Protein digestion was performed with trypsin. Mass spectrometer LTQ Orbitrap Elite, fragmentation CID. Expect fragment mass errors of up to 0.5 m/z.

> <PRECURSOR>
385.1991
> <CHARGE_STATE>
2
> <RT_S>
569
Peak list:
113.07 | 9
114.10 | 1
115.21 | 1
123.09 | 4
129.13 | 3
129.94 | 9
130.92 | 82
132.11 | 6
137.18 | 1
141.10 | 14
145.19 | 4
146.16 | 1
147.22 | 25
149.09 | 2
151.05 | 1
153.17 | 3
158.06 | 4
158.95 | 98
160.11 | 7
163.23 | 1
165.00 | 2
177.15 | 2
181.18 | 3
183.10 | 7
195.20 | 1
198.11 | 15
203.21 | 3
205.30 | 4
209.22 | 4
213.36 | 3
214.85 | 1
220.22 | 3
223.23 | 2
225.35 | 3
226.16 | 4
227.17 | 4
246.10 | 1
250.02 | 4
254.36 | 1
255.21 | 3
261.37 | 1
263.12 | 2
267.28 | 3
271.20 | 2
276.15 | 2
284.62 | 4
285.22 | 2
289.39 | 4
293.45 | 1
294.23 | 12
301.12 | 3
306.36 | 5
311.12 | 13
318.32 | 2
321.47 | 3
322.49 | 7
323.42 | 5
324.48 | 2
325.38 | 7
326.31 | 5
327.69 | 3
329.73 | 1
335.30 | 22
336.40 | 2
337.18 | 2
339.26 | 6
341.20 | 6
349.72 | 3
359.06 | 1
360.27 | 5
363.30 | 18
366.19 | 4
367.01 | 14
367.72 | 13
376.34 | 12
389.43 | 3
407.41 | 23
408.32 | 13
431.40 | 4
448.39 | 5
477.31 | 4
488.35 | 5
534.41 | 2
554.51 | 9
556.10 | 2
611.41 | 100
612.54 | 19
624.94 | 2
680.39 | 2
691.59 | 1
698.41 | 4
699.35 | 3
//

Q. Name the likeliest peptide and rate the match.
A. ASGFLM(+15.99)K
Assignment confidence: 99%

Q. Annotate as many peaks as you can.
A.
- 141.10: b(2)-H2O
- 147.22: y(1)
- 198.11: b(3)-H2O
- 294.23: y(2)
- 335.30: a(4)
- 363.30: b(4)
- 376.34: prec-H2O 2+
- 407.41: y(3)
- 554.51: y(4)
- 611.41: y(5)
- 612.54: y(5) isotope
- 680.39: y(6)-H2O
- 698.41: y(6)

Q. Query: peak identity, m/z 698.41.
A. The signal at m/z 698.41 corresponds to y(6), namely the last 6 residues (SGFLMK), charge 1+.